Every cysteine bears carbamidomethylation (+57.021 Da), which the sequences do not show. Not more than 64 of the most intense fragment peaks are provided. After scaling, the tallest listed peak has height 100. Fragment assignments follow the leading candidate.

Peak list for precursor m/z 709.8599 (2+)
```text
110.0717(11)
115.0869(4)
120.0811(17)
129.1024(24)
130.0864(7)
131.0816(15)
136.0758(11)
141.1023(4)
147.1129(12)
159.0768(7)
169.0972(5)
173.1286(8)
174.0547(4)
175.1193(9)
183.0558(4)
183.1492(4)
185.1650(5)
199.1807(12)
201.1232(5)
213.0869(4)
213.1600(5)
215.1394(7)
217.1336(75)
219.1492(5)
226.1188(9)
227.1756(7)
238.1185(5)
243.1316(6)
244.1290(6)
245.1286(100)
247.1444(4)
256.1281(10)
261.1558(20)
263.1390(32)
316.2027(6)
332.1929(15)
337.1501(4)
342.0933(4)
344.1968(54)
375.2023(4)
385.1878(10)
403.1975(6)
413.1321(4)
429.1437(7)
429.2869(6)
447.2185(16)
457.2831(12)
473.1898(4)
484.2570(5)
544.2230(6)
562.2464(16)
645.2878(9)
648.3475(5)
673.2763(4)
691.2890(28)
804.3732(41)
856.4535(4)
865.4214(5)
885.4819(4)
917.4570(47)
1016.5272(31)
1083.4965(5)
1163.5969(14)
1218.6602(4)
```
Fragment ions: 120.08 imm(F); 129.10 y1-H2O; 130.09 y1-NH3; 131.08 a2; 147.11 y1; 159.08 b2; 238.12 b3-H2O; 244.13 y2-NH3; 256.13 b3; 261.16 y2; 332.19 y3; 344.20 int(PFV); 375.20 a4; 385.19 b4-H2O; 403.20 b4; 447.22 y4; 457.28 int(PFVI); 473.19 int(IEDD); 484.26 b5-H2O; 562.25 y5; 673.28 y6-H2O; 691.29 y6; 804.37 y7; 917.46 y8; 1016.53 y9; 1163.60 y10
Sequence: SAPFVIIEDDANK, 0.99
PTMs: none
Elemental formula: C63H99N15O22
Calculated monoisotopic mass: 1417.7089 Da
Precursor error: -2.6 ppm
Intensity explained: 51%
Cleavages seen: 11 of 12
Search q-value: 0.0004
Protein: Elongator complex protein 5 (LOC118274715, A0A9R0DCN7)
Position in protein: 8-20
Organism: Spodoptera frugiperda
Order taken from the database: S1-A2

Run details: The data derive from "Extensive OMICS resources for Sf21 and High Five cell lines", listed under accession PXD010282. Species listed for the study: Spodoptera frugiperda and Trichoplusia ni. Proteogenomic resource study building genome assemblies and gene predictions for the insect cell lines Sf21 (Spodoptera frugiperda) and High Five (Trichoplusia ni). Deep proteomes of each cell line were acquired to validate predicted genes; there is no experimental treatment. The sample: strain: Sf21; material: cells; extract: tryptic peptides, high pH reversed-phase prefractionated; method: MaxQuant Andromeda peak list, HCD FTMS. Cleavage enzyme: trypsin. Fragments with a clear isotope pattern were recalculated as singly charged ions.